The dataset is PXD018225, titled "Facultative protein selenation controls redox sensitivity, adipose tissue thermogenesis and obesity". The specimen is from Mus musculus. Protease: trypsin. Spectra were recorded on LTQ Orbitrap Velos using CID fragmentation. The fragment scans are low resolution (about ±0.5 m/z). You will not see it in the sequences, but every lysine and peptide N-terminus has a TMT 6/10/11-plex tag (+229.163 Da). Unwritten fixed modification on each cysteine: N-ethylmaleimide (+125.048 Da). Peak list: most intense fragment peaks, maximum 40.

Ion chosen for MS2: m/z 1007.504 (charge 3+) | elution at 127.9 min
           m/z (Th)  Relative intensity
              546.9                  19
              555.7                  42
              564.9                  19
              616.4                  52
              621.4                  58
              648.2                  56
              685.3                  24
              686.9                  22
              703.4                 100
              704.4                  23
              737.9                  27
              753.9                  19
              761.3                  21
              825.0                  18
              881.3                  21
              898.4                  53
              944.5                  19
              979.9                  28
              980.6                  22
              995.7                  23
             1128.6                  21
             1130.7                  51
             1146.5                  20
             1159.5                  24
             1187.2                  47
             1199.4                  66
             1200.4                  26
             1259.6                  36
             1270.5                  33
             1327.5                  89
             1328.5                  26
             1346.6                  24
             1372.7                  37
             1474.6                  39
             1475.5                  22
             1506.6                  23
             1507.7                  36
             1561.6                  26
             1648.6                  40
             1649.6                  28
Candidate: VSSISPGSTTLLSSFGAWDHICNMR
Reliability: 0.99
Elemental formula: C129[13C]4H207N34[15N]O41S2
Intensity explained: 83%
Source protein: Ubiquinone biosynthesis monooxygenase COQ6, mitochondrial (Coq6, Q8R1S0)
Protein positions: 95-119
Organism: Mus musculus
Neutral mass: 3019.490 Da
Peak annotations: {"616.4": "b4", "648.2": "y4", "685.3": "b5-H2O", "686.9": "b12++", "703.4": "b5", "704.4": "b5 M+1", "737.9": "y11++", "761.3": "y5", "825.0": "y13++", "881.3": "y14++ or y6-NH3", "898.4": "y6", "944.5": "b8", "979.9": "y16-NH3++ or y16-H2O++", "995.7": "b18-H2O++", "1128.6": "b10-H2O", "1130.7": "b20++", "1146.5": "b10", "1159.5": "y20++", "1187.2": "b21++", "1199.4": "y8", "1200.4": "y8 M+1", "1259.6": "b11 or y22++", "1270.5": "y9", "1327.5": "y10", "1328.5": "y10 M+1", "1346.6": "y24++", "1372.7": "b12", "1474.6": "y11", "1475.5": "y11 M+1", "1561.6": "y12", "1648.6": "y13", "1649.6": "y13 M+1"}